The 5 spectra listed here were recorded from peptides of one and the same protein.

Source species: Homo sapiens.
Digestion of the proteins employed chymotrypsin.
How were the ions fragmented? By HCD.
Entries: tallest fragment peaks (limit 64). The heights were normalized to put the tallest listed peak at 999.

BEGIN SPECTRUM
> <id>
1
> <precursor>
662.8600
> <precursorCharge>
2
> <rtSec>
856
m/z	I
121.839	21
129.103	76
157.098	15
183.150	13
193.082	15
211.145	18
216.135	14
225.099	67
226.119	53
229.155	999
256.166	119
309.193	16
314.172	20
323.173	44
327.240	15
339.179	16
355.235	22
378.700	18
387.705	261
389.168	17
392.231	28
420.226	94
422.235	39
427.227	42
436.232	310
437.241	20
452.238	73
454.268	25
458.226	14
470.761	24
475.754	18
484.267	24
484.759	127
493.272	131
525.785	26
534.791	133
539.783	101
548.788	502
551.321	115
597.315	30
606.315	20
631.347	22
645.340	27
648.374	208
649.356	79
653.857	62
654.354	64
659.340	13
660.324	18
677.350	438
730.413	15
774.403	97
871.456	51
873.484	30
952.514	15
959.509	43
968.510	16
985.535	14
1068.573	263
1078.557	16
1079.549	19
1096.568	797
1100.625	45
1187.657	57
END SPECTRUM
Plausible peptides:
* HSARPGAPPPQPL: 99%
What each peak is: y2 229.155 | y4 454.268 | y5 551.321 | y6 648.374 | y9 873.484 | y11 1100.625 | y12 1187.657 | b2 225.099 | b4 452.238 | b6 606.315 | b7 677.350 | b7(2+) 339.179 | b8 774.403 | b8(2+) 387.705 | b9 871.456 | b9(2+) 436.232 | b10 968.510 | b10(2+) 484.759 | b11 1096.568 | b11(2+) 548.788 | b12(2+) 597.315 | y2-H2O 211.145 | y4-NH3 437.241 | y6-NH3 631.347 | b7-H2O 659.340 | b7-NH3 660.324 | b8-H2O(2+) 378.700 | b9-H2O(2+) 427.227 | b10-H2O(2+) 475.754 | b11-H2O 1078.557 | b11-NH3 1079.549 | b11-H2O(2+) 539.783 | a7 649.356 | a11 1068.573 | prec-H2O(2+) 653.857 | prec-NH3(2+) 654.354 | internal PQ 226.119 | internal PPQ 323.173 | internal PPPQ 420.226

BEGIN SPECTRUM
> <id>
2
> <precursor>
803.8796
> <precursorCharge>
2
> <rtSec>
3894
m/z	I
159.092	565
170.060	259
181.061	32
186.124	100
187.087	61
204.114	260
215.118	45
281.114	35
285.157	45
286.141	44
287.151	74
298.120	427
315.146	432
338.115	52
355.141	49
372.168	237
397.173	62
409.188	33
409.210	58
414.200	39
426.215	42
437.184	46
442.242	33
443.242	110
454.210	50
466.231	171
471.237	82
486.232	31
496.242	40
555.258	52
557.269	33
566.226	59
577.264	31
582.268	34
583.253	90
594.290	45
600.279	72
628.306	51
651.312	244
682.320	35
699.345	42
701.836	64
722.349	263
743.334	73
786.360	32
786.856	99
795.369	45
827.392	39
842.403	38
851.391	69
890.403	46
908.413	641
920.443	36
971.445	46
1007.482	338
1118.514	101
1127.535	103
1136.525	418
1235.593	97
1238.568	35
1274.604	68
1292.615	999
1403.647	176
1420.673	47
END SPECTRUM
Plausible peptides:
* WQGVEVGEAGQGKDF: 99%
What each peak is: y2 281.114 | y3 409.210 | y4 466.231 | y5 594.290 | y6 651.312 | y7 722.349 | y8 851.391 | y9 908.413 | y10 1007.482 | y11 1136.525 | y12 1235.593 | y13 1292.615 | y14 1420.673 | b2 315.146 | b3 372.168 | b4 471.237 | b5 600.279 | b6 699.345 | y5-NH3 577.264 | y9-H2O 890.403 | y11-H2O 1118.514 | y13-H2O 1274.604 | y14-NH3 1403.647 | y14-H2O(2+) 701.836 | b2-NH3 298.120 | b3-NH3 355.141 | b4-NH3 454.210 | b5-H2O 582.268 | b5-NH3 583.253 | b6-NH3 682.320 | a2 287.151 | a4 443.242 | prec-NH3(2+) 795.369 | internal GK 186.124 | internal QGV 285.157 | internal GVE 286.141 | internal QGVE 414.200 | immonium W 159.092

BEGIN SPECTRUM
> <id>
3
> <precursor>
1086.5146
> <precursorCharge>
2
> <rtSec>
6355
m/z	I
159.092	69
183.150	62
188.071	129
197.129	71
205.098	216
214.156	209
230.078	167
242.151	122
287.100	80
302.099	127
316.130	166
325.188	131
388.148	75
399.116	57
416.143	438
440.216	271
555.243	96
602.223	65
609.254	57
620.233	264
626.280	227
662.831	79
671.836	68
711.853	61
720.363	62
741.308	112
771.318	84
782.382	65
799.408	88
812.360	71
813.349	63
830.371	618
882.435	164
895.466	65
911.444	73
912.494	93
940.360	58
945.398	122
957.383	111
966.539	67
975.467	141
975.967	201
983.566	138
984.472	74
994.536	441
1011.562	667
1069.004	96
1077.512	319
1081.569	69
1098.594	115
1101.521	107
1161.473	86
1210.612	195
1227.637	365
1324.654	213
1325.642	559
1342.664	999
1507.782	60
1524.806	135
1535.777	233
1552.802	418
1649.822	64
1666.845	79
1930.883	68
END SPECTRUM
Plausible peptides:
* QLGSGEARLVSEDPINDGEW: 99%
What each peak is: y1 205.098 | y5 620.233 | y7 830.371 | y8 945.398 | y10 1161.473 | y18 1930.883 | b2 242.151 | b8 799.408 | b9 912.494 | b10 1011.562 | b11 1098.594 | b12 1227.637 | b13 1342.664 | b13(2+) 671.836 | b14(2+) 720.363 | b15 1552.802 | b16 1666.845 | b19(2+) 984.472 | y2-H2O 316.130 | y5-H2O 602.223 | y7-H2O 812.360 | y7-NH3 813.349 | b6-NH3 555.243 | b7-NH3 626.280 | b8-NH3 782.382 | b9-NH3 895.466 | b10-NH3 994.536 | b11-NH3 1081.569 | b12-NH3 1210.612 | b13-H2O 1324.654 | b13-NH3 1325.642 | b13-H2O(2+) 662.831 | b14-NH3(2+) 711.853 | b15-NH3 1535.777 | b16-NH3 1649.822 | b17-H2O(2+) 882.435 | b18-NH3(2+) 911.444 | b19-H2O(2+) 975.467 | b19-NH3(2+) 975.967 | a2 214.156 | a10 983.566 | a15 1524.806 | prec-H2O(2+) 1077.512 | internal ND 230.078 | internal NDG 287.100 | internal DGE 302.099 | internal PIN 325.188 | internal NDGE 416.143 | internal DPIN 440.216 | immonium W 159.092

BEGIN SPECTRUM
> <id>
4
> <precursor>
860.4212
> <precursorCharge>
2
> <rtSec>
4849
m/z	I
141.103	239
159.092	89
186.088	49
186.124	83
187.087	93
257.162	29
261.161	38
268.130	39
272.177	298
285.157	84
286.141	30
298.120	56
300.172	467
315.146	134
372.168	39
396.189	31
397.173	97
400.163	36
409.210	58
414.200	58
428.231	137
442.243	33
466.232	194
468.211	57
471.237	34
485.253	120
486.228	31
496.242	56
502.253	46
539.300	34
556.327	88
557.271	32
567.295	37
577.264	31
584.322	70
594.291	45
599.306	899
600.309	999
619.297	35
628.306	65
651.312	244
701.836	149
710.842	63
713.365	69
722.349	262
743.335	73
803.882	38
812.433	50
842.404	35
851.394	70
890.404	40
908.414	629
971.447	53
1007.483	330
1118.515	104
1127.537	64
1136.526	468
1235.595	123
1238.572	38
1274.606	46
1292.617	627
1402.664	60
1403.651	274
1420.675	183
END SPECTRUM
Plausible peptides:
* LWQGVEVGEAGQGKDF: 99%
What each peak is: y3 409.210 | y4 466.232 | y5 594.291 | y6 651.312 | y7 722.349 | y8 851.394 | y9 908.414 | y10 1007.483 | y11 1136.526 | y12 1235.595 | y13 1292.617 | y14 1420.675 | y14(2+) 710.842 | y15(2+) 803.882 | b2 300.172 | b3 428.231 | b4 485.253 | b5 584.322 | b6 713.365 | b7 812.433 | y5-NH3 577.264 | y9-H2O 890.404 | y11-H2O 1118.515 | y13-H2O 1274.606 | y14-H2O 1402.664 | y14-NH3 1403.651 | y14-H2O(2+) 701.836 | b5-NH3 567.295 | a2 272.177 | a5 556.327 | internal QG 186.088 | internal GK 186.124 | internal GVE-H2O 268.130 | internal QGV 285.157 | internal GVE 286.141 | internal WQ 315.146 | internal WQG 372.168 | internal QGVE 414.200 | internal WQGV 471.237 | immonium W 159.092

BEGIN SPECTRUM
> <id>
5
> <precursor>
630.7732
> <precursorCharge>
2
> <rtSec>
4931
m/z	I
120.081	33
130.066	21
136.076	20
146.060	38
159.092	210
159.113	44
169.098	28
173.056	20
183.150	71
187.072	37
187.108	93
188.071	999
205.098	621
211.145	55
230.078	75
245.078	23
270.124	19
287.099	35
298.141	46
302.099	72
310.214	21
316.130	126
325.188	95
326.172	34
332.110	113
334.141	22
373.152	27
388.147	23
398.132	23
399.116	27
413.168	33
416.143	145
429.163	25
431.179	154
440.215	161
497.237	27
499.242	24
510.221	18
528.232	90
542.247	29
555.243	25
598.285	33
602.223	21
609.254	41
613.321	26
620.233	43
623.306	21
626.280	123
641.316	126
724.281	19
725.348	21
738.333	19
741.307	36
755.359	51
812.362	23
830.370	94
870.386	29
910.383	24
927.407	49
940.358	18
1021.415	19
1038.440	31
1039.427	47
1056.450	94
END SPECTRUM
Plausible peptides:
* VSEDPINDGEW: 99%
What each peak is: y1 205.098 | y2 334.141 | y5 620.233 | y7 830.370 | b2 187.108 | b4 431.179 | b5 528.232 | b6 641.316 | b7 755.359 | b8 870.386 | b9 927.407 | b10 1056.450 | y2-H2O 316.130 | y3-H2O 373.152 | y5-H2O 602.223 | y7-H2O 812.362 | b2-H2O 169.098 | b3-H2O 298.141 | b4-H2O 413.168 | b5-H2O 510.221 | b6-H2O 623.306 | b7-NH3 738.333 | b9-NH3 910.383 | b10-H2O 1038.440 | b10-NH3 1039.427 | a2 159.113 | a6 613.321 | internal DG 173.056 | internal PI-CO 183.150 | internal GE 187.072 | internal PI 211.145 | internal ND 230.078 | internal ED 245.078 | internal NDG 287.099 | internal DGE 302.099 | internal PIN 325.188 | internal DPI 326.172 | internal SED 332.110 | internal NDGE 416.143 | internal SEDP 429.163 | internal DPIN 440.215 | internal PINDG 497.237 | internal PINDGE 626.280 | immonium W 159.092

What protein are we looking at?
Basement membrane-specific heparan sulfate proteoglycan core protein (HSPG2, P98160).